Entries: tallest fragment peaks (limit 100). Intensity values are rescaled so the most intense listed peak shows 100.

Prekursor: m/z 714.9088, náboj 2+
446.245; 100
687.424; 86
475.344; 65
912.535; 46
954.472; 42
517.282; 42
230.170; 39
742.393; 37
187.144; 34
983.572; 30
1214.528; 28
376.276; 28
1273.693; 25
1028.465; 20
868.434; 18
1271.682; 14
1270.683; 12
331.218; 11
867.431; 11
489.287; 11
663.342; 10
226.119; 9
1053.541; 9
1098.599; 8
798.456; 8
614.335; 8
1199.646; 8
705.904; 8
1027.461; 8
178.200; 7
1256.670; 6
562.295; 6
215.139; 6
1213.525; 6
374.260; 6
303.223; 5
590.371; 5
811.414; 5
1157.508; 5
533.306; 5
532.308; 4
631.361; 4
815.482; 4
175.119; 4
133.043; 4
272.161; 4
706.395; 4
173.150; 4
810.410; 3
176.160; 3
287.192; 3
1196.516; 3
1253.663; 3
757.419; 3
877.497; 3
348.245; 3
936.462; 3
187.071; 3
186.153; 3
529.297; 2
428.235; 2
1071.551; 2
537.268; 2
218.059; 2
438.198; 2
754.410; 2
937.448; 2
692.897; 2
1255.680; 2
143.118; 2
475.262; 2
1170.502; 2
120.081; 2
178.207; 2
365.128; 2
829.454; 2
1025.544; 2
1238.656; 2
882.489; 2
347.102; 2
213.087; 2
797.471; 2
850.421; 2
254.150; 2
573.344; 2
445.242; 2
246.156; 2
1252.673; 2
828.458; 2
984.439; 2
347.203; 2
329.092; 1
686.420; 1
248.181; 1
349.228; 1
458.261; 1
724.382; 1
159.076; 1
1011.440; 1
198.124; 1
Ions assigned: 376.28 y1 +K[TMT6plex], 475.34 y2 +V, 590.37 y3 +D, 687.42 y4 +P, 815.48 y5 +Q, 912.54 y6 +P, 983.57 y7 +A, 1098.60 y8 +D, 331.22 b1 +[TMT6plex]-T, 446.25 b2 +D, 517.28 b3 +A, 614.34 b4 +P, 742.39 b5 +Q, 954.47 b7 +PD, 1053.54 b8 +V, 573.34 y3-NH3, 797.47 y5-H2O, 798.46 y5-NH3, 428.24 b2-H2O, 724.38 b5-H2O, 936.46 b7-H2O, 937.45 b7-NH3, 303.22 a1, 489.29 a3, 1025.54 a8, 705.90 precursor-H2O²⁺, 706.40 precursor-NH3²⁺, 159.08 int DA-CO, 187.07 int DA, 198.12 int PQ-CO, 213.09 int PD, 226.12 int PQ, 438.20 int PQPD, 537.27 int PQPDV, 230.17 whole tag
Peptide matches:
* [TMT6plex]-TDAPQPDVK[TMT6plex], secure
Molecular formula: C57[13C]8H107N13[15N]2O20
Theoretical neutral mass: 1427.8026 Da
Precursor error: +0.3 ppm
Intensity explained: 65%
Species: Mus musculus
Observed mass: 1427.803 Da
Order not shown by the fragments: none

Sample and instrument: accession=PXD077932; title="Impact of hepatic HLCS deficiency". Sampled organism(s): Mus musculus. Sample details: run type: fraction series; material: liver; genotype: Hlcs floxed; time: 24 h fasted; tmt mix: eGFP-injected control and iCre-injected Hlcs liver knockout; fraction: 19. Protease: trypsin. The fragmentation method was HCD, and the measurements were made on Orbitrap Fusion Lumos.